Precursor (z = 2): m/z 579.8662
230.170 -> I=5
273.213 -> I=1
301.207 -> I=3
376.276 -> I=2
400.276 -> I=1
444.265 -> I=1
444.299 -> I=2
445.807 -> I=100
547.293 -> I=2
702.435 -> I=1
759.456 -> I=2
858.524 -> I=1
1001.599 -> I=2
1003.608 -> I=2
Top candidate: (+229.16)-AVGPGTAK(+229.16) (fairly confident, 90%)
Modifications: a TMT 6/10/11-plex tag on the N-terminus and a TMT 6/10/11-plex tag on K8
Formula: C46[13C]8H93N11[15N]2O14
Precursor mass error: +0.4 ppm
Share of listed intensity explained: 14%
Protein match: Nucleoporin 214 (Nup214, D4ACK1)
Protein positions: 1259-1266
Species: Rattus norvegicus
Order not fixed by the main ion series: P4-A7
Peaks accounted for: {"whole tag": 230.170, "a1": 273.213, "b1": 301.207, "y1": 376.276, "b2": 400.276, "y5": 702.435, "y6": 759.456, "y7": 858.524}

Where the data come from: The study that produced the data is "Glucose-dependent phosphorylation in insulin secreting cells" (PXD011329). Derived from Rattus norvegicus. Digestion of the proteins employed trypsin. Instrument used: LTQ Orbitrap Elite.